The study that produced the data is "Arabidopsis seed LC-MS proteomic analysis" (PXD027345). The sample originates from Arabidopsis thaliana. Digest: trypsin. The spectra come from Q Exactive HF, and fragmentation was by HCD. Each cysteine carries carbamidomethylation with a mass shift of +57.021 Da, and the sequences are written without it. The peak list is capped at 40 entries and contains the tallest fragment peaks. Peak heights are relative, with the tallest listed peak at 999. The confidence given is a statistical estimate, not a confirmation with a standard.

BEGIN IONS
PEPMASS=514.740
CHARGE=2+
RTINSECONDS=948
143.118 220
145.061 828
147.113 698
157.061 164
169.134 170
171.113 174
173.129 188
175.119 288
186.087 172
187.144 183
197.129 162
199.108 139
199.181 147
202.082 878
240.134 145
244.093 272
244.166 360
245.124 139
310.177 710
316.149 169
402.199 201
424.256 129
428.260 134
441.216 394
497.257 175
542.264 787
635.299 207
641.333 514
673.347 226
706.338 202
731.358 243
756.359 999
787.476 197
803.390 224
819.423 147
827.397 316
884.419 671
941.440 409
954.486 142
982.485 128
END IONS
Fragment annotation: 145.061 (b2), 147.113 (y1), 186.087 (internal GGA), 202.082 (b3), 244.093 (internal GAD), 310.177 (y2), 316.149 (internal DVT), 441.216 (y3), 542.264 (y4), 641.333 (y5), 756.359 (y6), 827.397 (y7), 884.419 (y8), 941.440 (y9)
Hits:
#1 SGGADVTMYK, probability 99%
Modified residues: none; Matched intensity: 62%; Bond coverage: 9 of 9; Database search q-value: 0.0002; Order not fixed by the main ion series: none